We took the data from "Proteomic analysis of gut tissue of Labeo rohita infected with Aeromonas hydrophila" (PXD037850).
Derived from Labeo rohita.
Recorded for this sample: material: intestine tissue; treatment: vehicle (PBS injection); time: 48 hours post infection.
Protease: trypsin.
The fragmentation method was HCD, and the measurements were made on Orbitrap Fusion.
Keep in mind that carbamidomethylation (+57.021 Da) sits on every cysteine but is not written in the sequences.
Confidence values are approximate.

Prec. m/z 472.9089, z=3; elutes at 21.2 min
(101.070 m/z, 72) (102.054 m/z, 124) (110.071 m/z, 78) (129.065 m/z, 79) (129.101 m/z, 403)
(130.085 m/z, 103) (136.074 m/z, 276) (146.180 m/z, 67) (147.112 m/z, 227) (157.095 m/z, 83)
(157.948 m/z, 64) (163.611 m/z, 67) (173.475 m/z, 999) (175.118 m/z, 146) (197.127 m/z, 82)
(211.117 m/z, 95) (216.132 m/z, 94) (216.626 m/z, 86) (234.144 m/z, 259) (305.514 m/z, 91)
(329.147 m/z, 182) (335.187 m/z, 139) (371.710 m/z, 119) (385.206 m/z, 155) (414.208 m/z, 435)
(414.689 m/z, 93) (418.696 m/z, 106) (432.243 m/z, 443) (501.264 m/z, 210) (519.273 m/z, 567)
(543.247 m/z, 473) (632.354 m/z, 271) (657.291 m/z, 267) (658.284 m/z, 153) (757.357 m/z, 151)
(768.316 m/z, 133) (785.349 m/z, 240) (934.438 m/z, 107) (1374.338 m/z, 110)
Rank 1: ARADENQLSPTSK (very strong, 99%)
PTMs: none; Calculated monoisotopic mass: 1415.7005 Da; Mass error: +3.1 ppm; Residues whose order the peaks leave open: A1-D4
Annotated peaks:
- y1+, 147.112
- y2+, 234.144
- y3+, 335.187
- y4+, 432.243
- y4++, 216.626
- y5+, 519.273
- y6+, 632.354
- b4+, 414.208
- b5+, 543.247
- b6+, 657.291
- b6++, 329.147
- b7+, 785.349
- y1-H2O+, 129.101
- y1-NH3+, 130.085
- y2-H2O+, 216.132
- y5-H2O+, 501.264
- y7-H2O++, 371.710
- b2-NH3+, 211.117
- b7-NH3+, 768.316
- a7+, 757.357
- imm(Q), 101.070
- imm(E), 102.054